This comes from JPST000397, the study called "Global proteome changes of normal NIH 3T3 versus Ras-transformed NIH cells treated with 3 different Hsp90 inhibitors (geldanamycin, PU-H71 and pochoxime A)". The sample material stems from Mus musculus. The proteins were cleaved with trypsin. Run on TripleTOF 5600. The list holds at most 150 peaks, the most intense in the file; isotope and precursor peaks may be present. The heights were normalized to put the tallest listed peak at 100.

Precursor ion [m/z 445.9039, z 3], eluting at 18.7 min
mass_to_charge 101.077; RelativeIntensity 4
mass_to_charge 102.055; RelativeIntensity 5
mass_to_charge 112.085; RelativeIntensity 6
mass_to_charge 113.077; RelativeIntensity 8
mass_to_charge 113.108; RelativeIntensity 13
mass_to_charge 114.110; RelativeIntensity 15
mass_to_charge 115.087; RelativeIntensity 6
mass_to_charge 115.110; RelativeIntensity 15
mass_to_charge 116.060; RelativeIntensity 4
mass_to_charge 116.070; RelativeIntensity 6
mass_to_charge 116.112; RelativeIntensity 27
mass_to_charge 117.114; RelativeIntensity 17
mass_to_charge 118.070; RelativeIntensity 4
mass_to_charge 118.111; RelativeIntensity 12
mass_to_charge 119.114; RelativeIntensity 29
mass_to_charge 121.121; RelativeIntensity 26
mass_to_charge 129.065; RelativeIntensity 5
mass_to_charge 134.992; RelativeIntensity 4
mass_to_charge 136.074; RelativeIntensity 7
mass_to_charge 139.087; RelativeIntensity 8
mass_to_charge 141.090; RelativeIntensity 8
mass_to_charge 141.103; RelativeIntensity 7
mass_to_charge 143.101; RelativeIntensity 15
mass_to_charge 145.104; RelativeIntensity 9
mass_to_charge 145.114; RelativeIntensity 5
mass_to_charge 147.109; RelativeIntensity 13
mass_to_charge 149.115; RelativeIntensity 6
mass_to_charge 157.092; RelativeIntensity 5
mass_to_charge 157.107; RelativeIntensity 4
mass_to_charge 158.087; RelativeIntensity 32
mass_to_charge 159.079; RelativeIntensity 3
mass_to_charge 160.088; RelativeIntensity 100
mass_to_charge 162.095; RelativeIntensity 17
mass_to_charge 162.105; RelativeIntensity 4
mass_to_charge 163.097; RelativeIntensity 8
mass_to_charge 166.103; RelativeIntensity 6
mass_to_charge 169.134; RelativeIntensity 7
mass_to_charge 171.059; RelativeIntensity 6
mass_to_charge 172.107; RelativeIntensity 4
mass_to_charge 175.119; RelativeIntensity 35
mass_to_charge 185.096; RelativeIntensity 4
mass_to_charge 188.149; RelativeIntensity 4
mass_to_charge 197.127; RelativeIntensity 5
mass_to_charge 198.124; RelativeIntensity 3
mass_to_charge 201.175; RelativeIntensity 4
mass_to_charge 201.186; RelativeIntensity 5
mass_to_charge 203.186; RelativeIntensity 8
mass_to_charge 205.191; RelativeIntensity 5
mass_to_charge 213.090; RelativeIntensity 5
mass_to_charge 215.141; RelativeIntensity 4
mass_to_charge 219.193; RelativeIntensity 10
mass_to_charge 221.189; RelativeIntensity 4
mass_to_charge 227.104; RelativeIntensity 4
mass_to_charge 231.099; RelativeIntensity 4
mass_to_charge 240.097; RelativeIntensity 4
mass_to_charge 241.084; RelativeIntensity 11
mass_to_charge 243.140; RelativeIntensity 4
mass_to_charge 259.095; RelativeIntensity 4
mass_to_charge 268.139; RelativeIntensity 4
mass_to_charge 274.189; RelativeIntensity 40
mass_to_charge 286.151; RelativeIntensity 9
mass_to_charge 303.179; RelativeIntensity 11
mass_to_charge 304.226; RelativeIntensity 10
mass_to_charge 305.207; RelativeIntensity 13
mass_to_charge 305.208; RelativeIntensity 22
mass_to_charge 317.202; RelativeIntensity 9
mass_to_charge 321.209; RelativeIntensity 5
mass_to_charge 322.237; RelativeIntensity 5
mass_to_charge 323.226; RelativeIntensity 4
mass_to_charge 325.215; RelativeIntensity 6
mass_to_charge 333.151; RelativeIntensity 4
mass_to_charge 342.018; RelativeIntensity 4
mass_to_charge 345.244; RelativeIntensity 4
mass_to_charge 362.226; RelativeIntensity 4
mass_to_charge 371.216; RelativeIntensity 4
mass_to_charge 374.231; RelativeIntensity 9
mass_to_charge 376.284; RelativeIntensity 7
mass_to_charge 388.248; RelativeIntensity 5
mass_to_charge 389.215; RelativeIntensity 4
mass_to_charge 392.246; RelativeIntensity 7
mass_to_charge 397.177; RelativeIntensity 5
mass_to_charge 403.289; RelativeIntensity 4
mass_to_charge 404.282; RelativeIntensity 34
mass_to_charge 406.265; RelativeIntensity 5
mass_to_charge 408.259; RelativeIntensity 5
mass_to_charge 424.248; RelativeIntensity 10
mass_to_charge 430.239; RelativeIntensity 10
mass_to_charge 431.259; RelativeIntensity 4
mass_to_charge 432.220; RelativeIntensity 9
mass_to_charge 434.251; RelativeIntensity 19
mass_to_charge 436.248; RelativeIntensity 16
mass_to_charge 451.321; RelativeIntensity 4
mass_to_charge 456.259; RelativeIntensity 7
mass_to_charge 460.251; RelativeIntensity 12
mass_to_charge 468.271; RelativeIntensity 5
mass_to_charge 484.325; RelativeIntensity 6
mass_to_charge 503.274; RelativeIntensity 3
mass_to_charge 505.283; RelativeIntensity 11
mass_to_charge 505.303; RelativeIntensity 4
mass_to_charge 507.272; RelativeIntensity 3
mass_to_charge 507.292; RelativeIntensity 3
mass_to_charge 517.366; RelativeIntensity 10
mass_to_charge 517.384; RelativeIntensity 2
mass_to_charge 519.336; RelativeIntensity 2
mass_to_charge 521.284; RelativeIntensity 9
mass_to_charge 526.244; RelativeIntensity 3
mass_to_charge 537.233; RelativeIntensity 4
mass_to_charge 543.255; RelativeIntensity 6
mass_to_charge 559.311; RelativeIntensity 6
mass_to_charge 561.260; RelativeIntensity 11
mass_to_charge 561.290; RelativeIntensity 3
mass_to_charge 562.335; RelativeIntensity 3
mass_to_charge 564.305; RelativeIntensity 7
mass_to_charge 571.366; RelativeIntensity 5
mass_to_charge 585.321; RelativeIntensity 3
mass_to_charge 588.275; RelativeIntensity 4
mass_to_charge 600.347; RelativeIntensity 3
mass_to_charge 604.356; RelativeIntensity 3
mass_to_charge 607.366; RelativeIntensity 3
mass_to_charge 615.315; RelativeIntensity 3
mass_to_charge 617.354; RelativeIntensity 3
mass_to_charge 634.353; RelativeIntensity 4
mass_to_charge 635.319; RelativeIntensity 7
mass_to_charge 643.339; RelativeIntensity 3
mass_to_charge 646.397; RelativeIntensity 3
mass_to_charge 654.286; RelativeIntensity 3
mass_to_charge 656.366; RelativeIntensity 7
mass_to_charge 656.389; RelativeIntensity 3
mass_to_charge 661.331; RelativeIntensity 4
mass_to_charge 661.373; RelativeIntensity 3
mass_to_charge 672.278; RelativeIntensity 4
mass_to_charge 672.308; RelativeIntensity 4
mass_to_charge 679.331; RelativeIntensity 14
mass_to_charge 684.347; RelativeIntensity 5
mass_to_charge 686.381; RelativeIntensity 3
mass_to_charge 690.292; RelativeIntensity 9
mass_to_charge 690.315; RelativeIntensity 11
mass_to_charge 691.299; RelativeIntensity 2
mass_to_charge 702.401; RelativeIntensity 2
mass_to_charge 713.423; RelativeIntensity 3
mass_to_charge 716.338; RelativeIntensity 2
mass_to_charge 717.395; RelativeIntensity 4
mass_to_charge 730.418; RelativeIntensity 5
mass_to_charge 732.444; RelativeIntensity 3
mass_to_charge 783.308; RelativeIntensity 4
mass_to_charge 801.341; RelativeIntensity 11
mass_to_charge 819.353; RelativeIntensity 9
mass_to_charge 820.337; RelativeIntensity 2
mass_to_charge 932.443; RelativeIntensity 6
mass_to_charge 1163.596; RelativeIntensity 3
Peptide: [+304.2054]-VLEEEEQR
Conf.: very strong, 99%
Not ruled out: none
Modified residues: an iTRAQ 8-plex tag on the N-terminus
Elemental formula: C49[13C]7H94N15[15N]O21
Theoretical neutral mass: 1334.6985 Da
Mass error: -6.4 ppm
Explained intensity: 28%
Bonds covered: 7 of 7
Organism: Mus musculus
Precursor neutral mass: 1334.690 Da
Residues whose order the peaks leave open: none
Peaks accounted for:
immonium E	102.055
tag reporter	113.108
tag reporter	114.110
tag reporter	115.110
tag reporter	116.112
tag reporter	117.114
tag reporter	118.111
tag reporter	119.114
tag reporter	121.121
y1-H2O+	157.107
y1+	175.119
y2-NH3+	286.151
y2+	303.179
a1+	376.284
b1+	404.282
y3+	432.220
b2+	517.366
y4-H2O+	543.255
y4+	561.260
b3+	646.397
y5-H2O+	672.308
y5+	690.315
y6-H2O+	801.341
y6+	819.353
y7+	932.443